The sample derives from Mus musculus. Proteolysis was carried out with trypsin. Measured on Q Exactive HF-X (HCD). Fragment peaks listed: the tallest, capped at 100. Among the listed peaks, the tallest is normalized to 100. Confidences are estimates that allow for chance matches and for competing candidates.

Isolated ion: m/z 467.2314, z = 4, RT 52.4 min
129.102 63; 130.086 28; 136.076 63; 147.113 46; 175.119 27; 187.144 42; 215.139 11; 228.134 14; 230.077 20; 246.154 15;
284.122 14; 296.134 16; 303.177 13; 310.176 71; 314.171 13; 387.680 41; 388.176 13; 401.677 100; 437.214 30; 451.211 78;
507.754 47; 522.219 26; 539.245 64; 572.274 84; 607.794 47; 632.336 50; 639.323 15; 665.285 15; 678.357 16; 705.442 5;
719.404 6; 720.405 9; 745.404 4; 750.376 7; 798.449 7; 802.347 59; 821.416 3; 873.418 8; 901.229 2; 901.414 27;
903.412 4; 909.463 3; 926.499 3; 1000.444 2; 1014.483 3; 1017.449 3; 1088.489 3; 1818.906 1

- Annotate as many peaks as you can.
  129.102 (y1-H2O); 130.086 (y1-NH3); 136.076 (Imm-Y); 147.113 (y1); 228.134 (int LN); 230.077 (int ND); 310.176 (y2); 314.171 (int LEA); 401.677 (b6^2); 451.211 (b7^2); 507.754 (b8^2); 522.219 (y4-NH3); 539.245 (y4); 572.274 (b9^2); 607.794 (b10^2); 665.285 (b5); 802.347 (b6); 873.418 (a7); 901.414 (b7)

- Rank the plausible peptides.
  SERYEHVLEALNDYK (confidence 99%)

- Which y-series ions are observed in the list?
  y1, y2 and y4.